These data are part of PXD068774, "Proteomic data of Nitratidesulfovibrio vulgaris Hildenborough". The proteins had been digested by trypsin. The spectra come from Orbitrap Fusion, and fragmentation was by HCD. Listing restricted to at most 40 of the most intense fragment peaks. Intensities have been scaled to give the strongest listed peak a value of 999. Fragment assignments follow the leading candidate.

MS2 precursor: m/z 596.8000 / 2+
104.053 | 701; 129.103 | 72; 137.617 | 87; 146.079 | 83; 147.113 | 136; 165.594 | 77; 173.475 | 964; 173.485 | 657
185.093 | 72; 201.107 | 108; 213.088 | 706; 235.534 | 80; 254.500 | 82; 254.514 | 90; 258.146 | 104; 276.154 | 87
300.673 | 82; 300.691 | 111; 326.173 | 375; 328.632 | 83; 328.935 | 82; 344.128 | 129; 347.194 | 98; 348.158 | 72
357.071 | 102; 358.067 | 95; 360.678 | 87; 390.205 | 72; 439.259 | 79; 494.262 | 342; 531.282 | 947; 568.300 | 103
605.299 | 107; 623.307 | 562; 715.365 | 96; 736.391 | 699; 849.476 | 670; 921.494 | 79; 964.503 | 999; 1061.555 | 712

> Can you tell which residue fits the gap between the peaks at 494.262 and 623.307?
The interval measures 129.045 and matches glutamate (E), residue mass 129.043.

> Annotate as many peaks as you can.
147.113	y1 +K
276.154	y2 +E
347.194	y3 +A
494.262	y4 +F
623.307	y5 +E
736.391	y6 +I
849.476	y7 +L
964.503	y8 +D
1061.555	y9 +P
531.282	y9++
344.128	b3 +MPD
129.103	y1-H2O
258.146	y2-H2O
605.299	y5-H2O
201.107	a2
185.093	internal-PD-CO
213.088	internal-PD
326.173	internal-PDL
348.158	internal-EFA
390.205	internal-IEF
439.259	internal-PDLI
568.300	internal-PDLIE
715.365	internal-PDLIEF
104.053	Imm-M

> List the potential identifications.
MPDLIEFAEK
Probability correct: 99%
Could also be: none close